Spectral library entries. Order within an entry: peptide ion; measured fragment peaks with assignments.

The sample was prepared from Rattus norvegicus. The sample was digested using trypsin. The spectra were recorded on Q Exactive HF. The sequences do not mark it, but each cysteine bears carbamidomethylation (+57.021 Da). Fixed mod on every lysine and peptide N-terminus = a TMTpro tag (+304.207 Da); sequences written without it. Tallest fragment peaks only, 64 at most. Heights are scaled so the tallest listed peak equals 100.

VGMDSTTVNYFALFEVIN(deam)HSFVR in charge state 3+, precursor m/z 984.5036
120.081 : 21 (immonium F)
136.076 : 31 (immonium Y)
175.119 : 9 (y1)
201.123 : 5 (internal TV)
214.119 : 6 (internal VN)
250.119 : 10 (internal NY-CO)
277.118 : 5 (internal FE)
278.114 : 7 (internal NY)
283.144 : 4 (internal YF-CO)
311.139 : 5 (internal YF)
315.166 : 5 (internal TVN)
348.257 : 6
371.193 : 6
376.183 : 4
404.283 : 15 (b1)
425.182 : 8 (internal NYF)
451.320 : 12
458.235 : 5
461.304 : 7 (b2)
471.738 : 5
508.288 : 10 (y4)
564.404 : 9
592.345 : 13 (b3)
627.338 : 4 (y5-H2O)
645.347 : 83 (y5)
707.372 : 39 (b4)
760.374 : 29 (y6)
776.394 : 8 (b5-H2O)
794.404 : 26 (b5)
805.419 : 4
859.430 : 14
873.458 : 35 (y7)
877.441 : 29 (b6-H2O)
895.452 : 31 (b6)
934.463 : 7
952.471 : 6
960.479 : 64
972.527 : 37 (y8)
978.489 : 100
996.500 : 47 (b7)
1077.557 : 57 (b8-H2O)
1083.559 : 12 (y9-H2O)
1095.568 : 34 (b8)
1101.570 : 51 (y9)
1151.728 : 21
1173.587 : 6
1191.593 : 8 (b9-H2O)
1209.611 : 53 (b9)
1231.616 : 5 (y10-NH3)
1248.638 : 83 (y10)
1294.702 : 11
1344.690 : 7 (y11-NH3)
1355.651 : 5 (b10-NH3)
1361.723 : 52 (y11)
1372.675 : 75 (b10)
1396.854 : 6
1432.760 : 57 (y12)
1474.722 : 5
1502.718 : 4 (b11-NH3)
1573.756 : 5 (b12-NH3)
1579.828 : 37 (y13)
1590.784 : 10 (b12)
1742.893 : 11 (y14)
1856.935 : 12 (y15)
Confidence: 99%

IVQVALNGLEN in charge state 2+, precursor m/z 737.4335
110.071 : 8
120.081 : 14
136.076 : 7
143.118 : 10 (internal VA-CO)
144.077 : 2 (internal NG-CO)
155.082 : 2
157.134 : 2 (internal AL-CO)
159.092 : 4
171.113 : 7 (internal VA)
172.072 : 9 (internal NG)
175.119 : 2
183.149 : 2
185.128 : 2 (internal AL)
209.056 : 2
215.139 : 3 (internal LE-CO)
226.082 : 4
227.066 : 13
228.134 : 6 (internal VQ)
230.170 : 4
233.181 : 2
240.134 : 3
243.134 : 4 (internal LE)
244.093 : 19 (y2-H2O)
262.104 : 7 (y2)
268.130 : 4
285.156 : 15 (internal LNG)
299.172 : 2 (internal QVA)
300.156 : 3 (internal GLE)
305.215 : 8 (whole tag)
348.257 : 7
353.219 : 7
356.193 : 5 (internal ALNG)
388.288 : 2
390.304 : 8 (a1)
397.172 : 2
404.283 : 2
414.199 : 3 (y4-H2O)
418.299 : 26 (b1)
424.256 : 3
440.282 : 3
451.320 : 11
517.367 : 28 (b2)
534.394 : 4
617.431 : 4 (a3)
645.426 : 100 (b3)
675.398 : 3
691.394 : 4
716.500 : 7 (a4)
744.495 : 87 (b4)
746.438 : 3
804.481 : 2
815.532 : 63 (b5)
852.506 : 2
859.483 : 2
928.616 : 8 (b6)
929.619 : 13
943.559 : 2
972.568 : 2
1042.660 : 8 (b7)
1081.669 : 4 (b8-H2O)
1083.655 : 2
1100.683 : 70
1123.699 : 2
1612.808 : 2
Confidence: 99%

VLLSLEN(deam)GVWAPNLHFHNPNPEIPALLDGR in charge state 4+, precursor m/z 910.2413
110.071 : 9 (immonium H)
120.081 : 6 (immonium F)
159.092 : 40 (immonium W)
173.128 : 5 (internal LS-CO)
175.119 : 4 (y1)
201.123 : 5 (internal LS)
212.103 : 12 (internal PN)
227.103 : 10 (internal PE)
232.140 : 33 (y2)
243.134 : 5 (internal LE)
305.215 : 5 (whole tag)
325.187 : 5 (internal PNL)
340.187 : 5 (internal PEI)
355.162 : 5
404.283 : 24 (b1)
451.320 : 5
462.247 : 6 (internal PNLH)
517.367 : 34 (b2)
573.336 : 5 (y5)
609.315 : 8 (internal PNLHF)
630.452 : 46 (b3)
644.374 : 5 (y6)
699.473 : 51 (b4-H2O)
708.908 : 6
709.387 : 6
717.484 : 65 (b4)
724.400 : 5 (y7-NH3)
741.426 : 100 (y7)
746.375 : 9 (internal PNLHFH)
809.437 : 4
812.557 : 26 (b5-H2O)
830.568 : 28 (b5)
854.511 : 21 (y8)
860.417 : 25
931.453 : 10
959.611 : 37 (b6)
983.553 : 5 (y9)
1071.512 : 14
1074.639 : 9 (b7)
1080.606 : 55 (y10)
1117.530 : 9
1131.661 : 27 (b8)
1142.548 : 5
1230.729 : 23 (b9)
1291.703 : 48 (y12)
1297.611 : 9
1328.628 : 5
1405.745 : 15 (y13)
1410.692 : 5
1542.806 : 16 (y14)
1689.872 : 8 (y15)
1826.935 : 9 (y16)
2134.086 : 10 (y19-NH3)
2151.112 : 54 (y19)
2205.126 : 6 (y20-NH3)
2222.148 : 21 (y20)
2255.166 : 4
2391.200 : 6 (y21-NH3)
2408.228 : 29 (y21)
2564.320 : 7 (y23)
2679.340 : 11 (y24)
2717.654 : 6
2939.629 : 4
4787.649 : 5
Confidence: 99%